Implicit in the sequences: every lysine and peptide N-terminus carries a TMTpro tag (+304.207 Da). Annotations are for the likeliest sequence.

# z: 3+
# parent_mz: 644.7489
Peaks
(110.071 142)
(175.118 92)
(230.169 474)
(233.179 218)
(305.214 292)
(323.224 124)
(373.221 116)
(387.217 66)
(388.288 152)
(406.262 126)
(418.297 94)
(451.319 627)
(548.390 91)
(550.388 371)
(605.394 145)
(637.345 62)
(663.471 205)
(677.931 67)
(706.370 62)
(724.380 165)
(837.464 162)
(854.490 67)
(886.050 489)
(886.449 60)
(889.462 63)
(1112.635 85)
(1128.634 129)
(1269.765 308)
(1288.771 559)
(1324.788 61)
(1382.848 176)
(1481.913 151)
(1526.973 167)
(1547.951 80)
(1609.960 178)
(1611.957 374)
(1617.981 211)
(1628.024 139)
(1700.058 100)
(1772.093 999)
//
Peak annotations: 451.319 is y1 +K, 550.388 is y2 +V, 663.471 is y3 +I, 548.390 is y4++ +K, 1526.973 is y9, 406.262 is b1 +T, 637.345 is b4 +SGS, 724.380 is b5 +S, 837.464 is b6 +I, 1269.765 is b7 +K, 1382.848 is b8 +I, 1481.913 is b9 +V, 706.370 is b5-H2O, 305.214 is intact tag
Proposed peptides:
  TSGSSIKIVK - 0.99
Calculated monoisotopic mass: 1931.2237 Da; Intensity explained: 36%; Cleavages seen: 7 of 9; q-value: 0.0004; Precursor neutral mass: 1931.225 Da; Order taken from the database: S2-S4

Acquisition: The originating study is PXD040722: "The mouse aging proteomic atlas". The sample material stems from Mus musculus. Sample conditions: strain: C57BL/6J; genotype: wild type; mixed in run: ages 6, 15, 24 and 30 months. Digestion: trypsin. The instrument was Orbitrap Fusion Lumos.